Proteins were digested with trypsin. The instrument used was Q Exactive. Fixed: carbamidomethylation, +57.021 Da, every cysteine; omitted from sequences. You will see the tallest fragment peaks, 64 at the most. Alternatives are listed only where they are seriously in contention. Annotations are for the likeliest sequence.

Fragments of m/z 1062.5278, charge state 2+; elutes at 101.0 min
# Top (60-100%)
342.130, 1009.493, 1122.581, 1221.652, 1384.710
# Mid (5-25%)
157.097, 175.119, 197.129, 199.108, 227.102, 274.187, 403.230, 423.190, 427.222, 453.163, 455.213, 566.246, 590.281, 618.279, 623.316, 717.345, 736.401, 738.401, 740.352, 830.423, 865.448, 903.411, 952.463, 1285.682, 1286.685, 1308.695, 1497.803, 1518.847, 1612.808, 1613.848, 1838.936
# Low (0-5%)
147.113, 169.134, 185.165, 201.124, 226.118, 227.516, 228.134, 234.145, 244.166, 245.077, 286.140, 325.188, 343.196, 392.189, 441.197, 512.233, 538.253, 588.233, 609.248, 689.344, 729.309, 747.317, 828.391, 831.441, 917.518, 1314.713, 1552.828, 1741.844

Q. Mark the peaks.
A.
175.119 → y1 +R
274.187 → y2 +V
403.230 → y3 +E
623.316 → y5 +GY
736.401 → y6 +L
865.448 → y7 +E
952.463 → y8 +S
1009.493 → y9 +G
1122.581 → y10 +L
1221.652 → y11 +V
1384.710 → y12 +Y
1497.803 → y13 +L
1612.808 → y14 +D
1741.844 → y15 +E
1838.936 → y16 +P
157.097 → b2 +GV
286.140 → b3 +E
512.233 → b5 +PE
740.352 → b7 +DL
903.411 → b8 +Y
609.248 → b6-H2O
199.108 → int EP-CO
227.102 → int EP
245.077 → int ED
342.130 → int PED
455.213 → int VEPE
618.279 → int PEDLY
717.345 → int PEDLYV

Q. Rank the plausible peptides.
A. GVEPEDLYVLGSELGYEVR
Reliability: firm
Other contenders: none

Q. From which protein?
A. Non-ribosomal peptide synthetase/polyketide synthase (MXAN_3779, Q1D5W2), residues 1949 to 1967.

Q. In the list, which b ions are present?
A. b2, b3, b5, b7 and b8.

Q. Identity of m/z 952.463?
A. The ion y8 gives the peak at m/z 952.463; it corresponds to the last 8 residues (SELGYEVR), charge 1+.